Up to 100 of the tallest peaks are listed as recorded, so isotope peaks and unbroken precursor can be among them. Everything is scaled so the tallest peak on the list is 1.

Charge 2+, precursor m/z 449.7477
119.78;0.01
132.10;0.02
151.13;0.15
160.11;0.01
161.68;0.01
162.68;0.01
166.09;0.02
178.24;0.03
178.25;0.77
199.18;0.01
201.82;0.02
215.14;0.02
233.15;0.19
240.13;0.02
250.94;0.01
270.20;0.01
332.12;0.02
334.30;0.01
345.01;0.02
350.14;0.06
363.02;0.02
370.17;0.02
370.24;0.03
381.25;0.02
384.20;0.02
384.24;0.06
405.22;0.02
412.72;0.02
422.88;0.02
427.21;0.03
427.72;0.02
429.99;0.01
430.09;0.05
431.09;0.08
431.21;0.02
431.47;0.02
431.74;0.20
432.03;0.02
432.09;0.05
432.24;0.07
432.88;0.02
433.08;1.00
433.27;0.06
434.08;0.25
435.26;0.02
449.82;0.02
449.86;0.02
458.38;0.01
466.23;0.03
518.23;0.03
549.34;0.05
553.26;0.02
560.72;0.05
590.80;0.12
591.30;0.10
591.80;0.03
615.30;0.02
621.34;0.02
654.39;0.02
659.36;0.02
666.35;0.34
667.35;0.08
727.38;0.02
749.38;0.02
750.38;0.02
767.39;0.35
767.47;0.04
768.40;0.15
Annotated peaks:
132.10 → y1+
233.15 → y2+
433.27 → y4+
659.36 → y6+
240.13 → b3+
466.23 → b5+
553.26 → b6+
666.35 → b7+
767.39 → b8+
215.14 → y2-H2O+
749.38 → b8-H2O+
667.35 → b7+ M+1
768.40 → b8+ M+1
Best candidate: APAPESITL
How sure: 95%
Calculated mass: 897.4807 Da | Mass error: +0.1 ppm | Backbone bonds with an ion: 5 of 8 | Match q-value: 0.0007 | Protein's organism: Homo sapiens | Observed mass: 897.481 Da | Order not shown by the fragments: A1-A3, P4-E5

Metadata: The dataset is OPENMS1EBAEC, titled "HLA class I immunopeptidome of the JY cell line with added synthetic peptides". Source organism: Homo sapiens. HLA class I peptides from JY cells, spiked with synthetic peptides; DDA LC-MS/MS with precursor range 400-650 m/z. Digestion protocol: none (no protease). The technique used to fragment the peptides was CID.